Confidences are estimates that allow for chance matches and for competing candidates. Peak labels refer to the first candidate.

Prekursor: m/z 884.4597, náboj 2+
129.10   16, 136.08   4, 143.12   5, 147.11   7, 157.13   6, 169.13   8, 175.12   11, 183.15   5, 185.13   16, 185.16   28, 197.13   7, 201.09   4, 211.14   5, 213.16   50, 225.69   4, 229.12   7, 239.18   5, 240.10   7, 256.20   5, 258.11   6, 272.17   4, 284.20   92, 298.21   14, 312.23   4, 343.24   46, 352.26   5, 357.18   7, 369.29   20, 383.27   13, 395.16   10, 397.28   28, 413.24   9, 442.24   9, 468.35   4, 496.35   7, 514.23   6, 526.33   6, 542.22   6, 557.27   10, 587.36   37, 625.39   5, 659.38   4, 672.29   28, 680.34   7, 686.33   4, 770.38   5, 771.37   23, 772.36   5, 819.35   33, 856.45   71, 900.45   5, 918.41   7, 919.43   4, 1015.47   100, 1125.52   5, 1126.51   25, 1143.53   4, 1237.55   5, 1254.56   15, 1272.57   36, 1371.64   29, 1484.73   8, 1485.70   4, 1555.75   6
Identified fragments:
819.35	y(7)
918.41	y(8) +V
1015.47	y(9) +P
1143.53	y(10) +Q
1272.57	y(11) +E
1371.64	y(12) +V
1484.73	y(13) +L
1555.75	y(14) +A
213.16	b(2) +VL
284.20	b(3) +A
397.28	b(4) +L
496.35	b(5) +V
625.39	b(6) +E
659.38	b(12)++
1125.52	y(10)-H2O
1126.51	y(10)-NH3
1254.56	y(11)-H2O
185.16	a(2)
256.20	a(3)
369.29	a(4)
468.35	a(5)
157.13	int(LA-CO)
169.13	int(PV-CO)
185.13	int(LA)
197.13	int(PV)
229.12	int(VE)
240.10	int(EQ-H2O)
258.11	int(EQ)
298.21	int(LAL)
357.18	int(VEQ)
413.24	int(ALVE)
680.34	int(PVPRDD)
First choice: VLALVEQPVPRDDTTD (confidence 99%)
PTMs: none | Elemental formula: C76H126N20O28 | Theoretical neutral mass: 1766.9050 Da | Intensity explained: 62% | Cleavages seen: 9 of 15 | Observed mass: 1766.905 Da | Order not fixed by the main ion series: V1-L2, P10-D12, D13-D16

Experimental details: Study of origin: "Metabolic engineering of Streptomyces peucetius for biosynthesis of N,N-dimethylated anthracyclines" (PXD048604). Source species: Streptomyces peucetius subsp. caesius. Enzyme used for proteolysis: trypsin. Instrument: Q Exactive HF, HCD.